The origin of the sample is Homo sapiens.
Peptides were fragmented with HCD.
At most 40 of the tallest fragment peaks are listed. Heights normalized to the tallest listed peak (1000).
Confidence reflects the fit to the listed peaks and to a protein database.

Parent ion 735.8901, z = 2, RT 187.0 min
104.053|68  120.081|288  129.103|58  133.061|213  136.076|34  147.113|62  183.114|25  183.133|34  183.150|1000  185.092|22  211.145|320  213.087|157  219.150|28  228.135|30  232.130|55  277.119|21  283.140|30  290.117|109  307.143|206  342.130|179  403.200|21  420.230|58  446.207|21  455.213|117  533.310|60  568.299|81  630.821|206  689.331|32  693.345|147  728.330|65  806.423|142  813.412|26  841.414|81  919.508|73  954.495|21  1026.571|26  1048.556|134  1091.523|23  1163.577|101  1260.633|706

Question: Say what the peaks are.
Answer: y1 +K (147.113) | y2 +C[Carbamidomethyl] (307.143) | y3 +I (420.230) | y4 +L (533.310) | y5 +C[Carbamidomethyl] (693.345) | y6 +L (806.423) | y7 +L (919.508) | y8 +E (1048.556) | y9 +D (1163.577) | y10 +P (1260.633) | y10++ (630.821) | b2 +PI (211.145) | y1-H2O (129.103) | y2-NH3 (290.117) | y3-NH3 (403.200) | a2 (183.150) | int. PD-CO (185.092) | int. PD (213.087) | int. PDE (342.130) | int. IPDE (455.213) | int. PDELL (568.299) | int. PDELLC[Carbamidomethyl] (728.330)

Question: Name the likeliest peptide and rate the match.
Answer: PIPDELLC[Carbamidomethyl]LIC[Carbamidomethyl]K [confident]

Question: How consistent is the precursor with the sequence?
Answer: Computed m/z 735.8884, giving +2.3 ppm error.

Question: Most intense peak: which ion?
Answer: m/z 183.150 = a2; the first 2 residues (PI), charge 1+, minus CO.

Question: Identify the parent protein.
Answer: E3 ubiquitin-protein ligase RBBP6 (RBBP6, Q7Z6E9), residues 252 to 263.